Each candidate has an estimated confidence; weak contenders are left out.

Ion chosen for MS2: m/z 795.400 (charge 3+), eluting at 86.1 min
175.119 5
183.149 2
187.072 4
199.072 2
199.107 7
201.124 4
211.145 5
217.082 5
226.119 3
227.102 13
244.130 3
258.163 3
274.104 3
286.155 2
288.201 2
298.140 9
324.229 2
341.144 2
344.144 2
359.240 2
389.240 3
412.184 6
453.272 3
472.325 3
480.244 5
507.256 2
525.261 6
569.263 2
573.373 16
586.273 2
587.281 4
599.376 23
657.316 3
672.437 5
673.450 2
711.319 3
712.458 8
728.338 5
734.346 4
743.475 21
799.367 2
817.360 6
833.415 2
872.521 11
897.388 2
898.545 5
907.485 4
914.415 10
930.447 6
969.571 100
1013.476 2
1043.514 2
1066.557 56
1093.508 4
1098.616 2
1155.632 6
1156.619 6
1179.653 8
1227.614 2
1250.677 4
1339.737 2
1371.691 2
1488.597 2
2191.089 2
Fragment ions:
- 175.119: y1
- 187.072: internal AD
- 199.072: internal SE-H2O
- 199.107: internal EP-CO
- 201.124: internal VT
- 217.082: internal SE
- 227.102: internal EP
- 258.163: a2
- 274.104: internal SEG
- 286.155: b2
- 288.201: y2
- 298.140: internal PEA
- 359.240: y3
- 472.325: y4
- 573.373: y5
- 586.273: b4
- 657.316: b5
- 672.437: y6
- 711.319: b6-NH3
- 728.338: b6
- 743.475: y7
- 872.521: y8
- 897.388: b8-NH3
- 914.415: b8
- 969.571: y9
- 1013.476: b9
- 1098.616: y10
- 1155.632: y11
- 1371.691: y13
Leading candidate: WVWNAAADVSEGEPEAVTLAIR, 99%
PTMs: none; Calculated monoisotopic mass: 2383.1808 Da; Share of listed intensity explained: 56%; Bonds covered: 17 of 21; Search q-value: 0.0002; Source protein: RanBD1 domain-containing protein (SMACR_01879, A0A8S8ZYP0); Neutral mass: 2383.178 Da; Cleavage: one end was not made by the enzyme

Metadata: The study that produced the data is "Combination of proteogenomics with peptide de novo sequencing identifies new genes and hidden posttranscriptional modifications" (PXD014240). The sample material stems from Sordaria macrospora. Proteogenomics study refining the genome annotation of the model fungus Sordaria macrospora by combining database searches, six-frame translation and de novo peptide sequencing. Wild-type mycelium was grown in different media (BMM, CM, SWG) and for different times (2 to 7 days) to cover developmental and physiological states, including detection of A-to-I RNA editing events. Sample details: strain: R19027 (wild type); genotype: wild type; genome: PRJNA391581; material: mycelium; time: 7 days; medium: BMM liquid medium; method: trypsin digestion, pH 8. Peptides were produced with trypsin as the protease.